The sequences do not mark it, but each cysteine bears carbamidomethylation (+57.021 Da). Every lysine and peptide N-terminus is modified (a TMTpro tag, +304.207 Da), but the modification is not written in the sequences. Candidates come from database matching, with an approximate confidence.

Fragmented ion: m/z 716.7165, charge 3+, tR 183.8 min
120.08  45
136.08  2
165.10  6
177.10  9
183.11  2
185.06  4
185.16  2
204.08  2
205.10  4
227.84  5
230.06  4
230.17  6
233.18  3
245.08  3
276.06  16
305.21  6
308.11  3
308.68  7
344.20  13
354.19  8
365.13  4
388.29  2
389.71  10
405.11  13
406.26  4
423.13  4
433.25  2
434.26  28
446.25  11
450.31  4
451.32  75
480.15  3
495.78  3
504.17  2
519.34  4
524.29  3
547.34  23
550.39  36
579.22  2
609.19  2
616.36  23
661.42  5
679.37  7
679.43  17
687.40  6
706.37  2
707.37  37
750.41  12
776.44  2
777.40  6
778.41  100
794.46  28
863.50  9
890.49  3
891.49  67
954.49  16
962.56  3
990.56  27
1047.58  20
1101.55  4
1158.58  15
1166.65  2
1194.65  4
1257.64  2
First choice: EICALVGFCDEVK
Match confidence: almost certain, 99%
Close rivals: none
Mods: only the fixed ones | Molecular formula: C82[13C]14H156N18[15N]4O28S2 | Calculated monoisotopic mass: 2147.1252 Da | Precursor error: +1.2 ppm | Intensity explained: 82% | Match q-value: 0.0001 | Protein: Prosaposin (PSAP, P07602) | Position in protein: 263-275 | Taxon: Homo sapiens | Precursor neutral mass: 2147.128 Da | Order not fixed by the main ion series: none
Fragment annotation: 120.08 Imm-F, 177.10 GF-CO internal, 205.10 GF internal, 245.08 DE internal, 276.06 CD internal, 305.21 cleaved tag, 308.11 FC internal, 365.13 GFC internal, 405.11 CDE internal, 406.26 a1, 423.13 FCD internal, 434.26 b1, 451.32 y1, 480.15 GFCD internal, 504.17 CDEV internal, 519.34 a2, 547.34 b2, 550.39 y2, 661.42 y3-H2O, 679.37 a3, 679.43 y3, 707.37 b3, 750.41 a4, 776.44 y4-H2O, 778.41 b4, 794.46 y4, 863.50 a5, 891.49 b5, 954.49 y5, 962.56 a6, 990.56 b6, 1047.58 b7, 1101.55 y6, 1158.58 y7, 1166.65 a8, 1194.65 b8, 1257.64 y8

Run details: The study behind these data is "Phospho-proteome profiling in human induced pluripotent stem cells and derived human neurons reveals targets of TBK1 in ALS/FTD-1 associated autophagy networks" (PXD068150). The analysed material came from Homo sapiens. Sample conditions: method: TMTpro 18-plex, Orbitrap HCD MS2. The protease here was trypsin. Peptide fragmentation: HCD.